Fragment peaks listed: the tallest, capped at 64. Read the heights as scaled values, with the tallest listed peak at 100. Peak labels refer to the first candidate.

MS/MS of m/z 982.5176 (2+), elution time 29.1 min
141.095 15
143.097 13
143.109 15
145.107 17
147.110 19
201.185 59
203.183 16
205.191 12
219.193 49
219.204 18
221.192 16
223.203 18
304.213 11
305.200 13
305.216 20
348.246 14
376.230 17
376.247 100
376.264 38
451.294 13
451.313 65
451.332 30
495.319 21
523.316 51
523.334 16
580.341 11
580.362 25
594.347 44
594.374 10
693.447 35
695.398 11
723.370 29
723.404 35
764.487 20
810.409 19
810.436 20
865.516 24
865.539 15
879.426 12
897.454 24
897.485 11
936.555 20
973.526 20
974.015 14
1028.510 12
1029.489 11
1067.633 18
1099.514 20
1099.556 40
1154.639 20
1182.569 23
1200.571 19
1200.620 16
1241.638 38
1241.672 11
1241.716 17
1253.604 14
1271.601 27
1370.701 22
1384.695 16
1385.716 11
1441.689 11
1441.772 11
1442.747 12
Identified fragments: b1 = 376.25; y1 = 451.31; b2 = 523.32; b3 = 594.35; b8 = 1099.56; b4 = 723.40; y3 = 693.45; b10 = 1271.60; y2 = 580.36; b6 = 897.45; b9-H2O = 1182.57; y10 = 1370.70; a2 = 495.32; y6 = 936.56; y4 = 764.49; b5 = 810.44; p-H2O++ = 973.53; y8 = 1154.64; b9 = 1200.57; b11 = 1384.70; y5 = 865.54; b10-H2O = 1253.60; p-NH3++ = 974.02; b7 = 1028.51; y9 = 1241.67; y11 = 1441.77; a4 = 695.40
Proposed sequence: [iTRAQ8plex]-AFAESSMATALEK[iTRAQ8plex] (confidence 0.99)
Modified residues: an iTRAQ 8-plex tag on the N-terminus and an iTRAQ 8-plex tag on K13 | Monoisotopic mass: 1963.0546 Da | Bond coverage: 12 of 12 | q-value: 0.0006 | Protein: Isocitrate dehydrogenase [NADP] (Ahy_A07g032256, A0A444YCA5) | Location: 192-204 | Organism: Arachis hypogaea

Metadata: The sample originates from Arachis hypogaea. Recorded for this sample: run type: fraction series; material: shell; extract: high-pH reversed-phase peptide fraction; itraq channels: mixed treatment conditions. Peptides were produced with trypsin as the protease. Instrument = TripleTOF 5600.